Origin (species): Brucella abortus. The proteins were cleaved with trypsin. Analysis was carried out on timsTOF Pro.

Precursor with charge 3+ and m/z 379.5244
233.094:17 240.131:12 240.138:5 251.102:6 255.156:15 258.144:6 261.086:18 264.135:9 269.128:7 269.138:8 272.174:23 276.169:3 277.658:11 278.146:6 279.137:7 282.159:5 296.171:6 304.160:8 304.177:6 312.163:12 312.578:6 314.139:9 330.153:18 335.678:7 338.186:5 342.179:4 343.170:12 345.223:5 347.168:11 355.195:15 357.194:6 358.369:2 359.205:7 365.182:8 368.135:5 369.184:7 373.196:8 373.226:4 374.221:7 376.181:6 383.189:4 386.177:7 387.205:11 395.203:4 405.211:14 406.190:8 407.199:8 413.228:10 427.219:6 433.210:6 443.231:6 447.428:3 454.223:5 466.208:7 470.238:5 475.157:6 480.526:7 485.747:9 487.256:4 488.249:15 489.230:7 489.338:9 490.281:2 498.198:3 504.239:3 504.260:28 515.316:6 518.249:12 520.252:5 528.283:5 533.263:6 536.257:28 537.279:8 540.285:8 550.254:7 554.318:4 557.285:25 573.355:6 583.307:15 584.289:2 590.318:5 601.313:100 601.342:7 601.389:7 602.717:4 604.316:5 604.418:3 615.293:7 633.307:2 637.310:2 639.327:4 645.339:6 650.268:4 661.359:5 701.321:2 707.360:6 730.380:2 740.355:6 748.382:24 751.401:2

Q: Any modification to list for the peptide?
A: No, none to report.

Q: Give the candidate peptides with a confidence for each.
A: MEKFPMTPR - near certain, 99%

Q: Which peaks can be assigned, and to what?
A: 601.313 = y5, 536.257 = b4, 504.260 = y4, 748.382 = y6, 272.174 = y2, 261.086 = b2, 233.094 = a2, 583.307 = y5-18, 405.211 = int(EKF), 518.249 = b4-18, 387.205 = int(EKF-18), 615.293 = b5-18, 373.226 = y3, 584.289 = y5-17, 633.307 = b5, 730.380 = y6-18